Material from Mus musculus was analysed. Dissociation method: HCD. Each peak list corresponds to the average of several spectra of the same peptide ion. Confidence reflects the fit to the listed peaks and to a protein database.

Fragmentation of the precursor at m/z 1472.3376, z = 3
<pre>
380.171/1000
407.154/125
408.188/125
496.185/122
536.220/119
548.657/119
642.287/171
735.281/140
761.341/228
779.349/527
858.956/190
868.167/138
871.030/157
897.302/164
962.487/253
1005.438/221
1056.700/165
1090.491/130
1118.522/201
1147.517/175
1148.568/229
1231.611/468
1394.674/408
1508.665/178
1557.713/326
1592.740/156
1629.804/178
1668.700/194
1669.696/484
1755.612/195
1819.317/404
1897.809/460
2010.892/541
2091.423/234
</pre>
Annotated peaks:
380.171 b3-H2O
2010.892 y17
779.349 b6
1231.611 b10
1897.809 y16
1394.674 b11
1557.713 b12
962.487 y8
1148.568 y10
761.341 b6-H2O
1005.438 b8
1118.522 b9
1668.700 y14
1508.665 y13
642.287 internal PYFYA
408.188 internal PYF
407.154 internal YNE
Call: HPYFYAPELLYYAEQYNEILTQC[Carbamidomethyl]C[Carbamidomethyl]AEADKESC[Carbamidomethyl]LTPK
Est. probability: 0.90
Modified residues: carbamidomethylation on C23, carbamidomethylation on C24 and carbamidomethylation on C32
Calculated mass: 4413.9908 Da
Matched intensity: 63%
Bond coverage: 12 of 35
Protein: Albumin (Alb, P07724)
Location: 170-205
Protein's organism: Mus musculus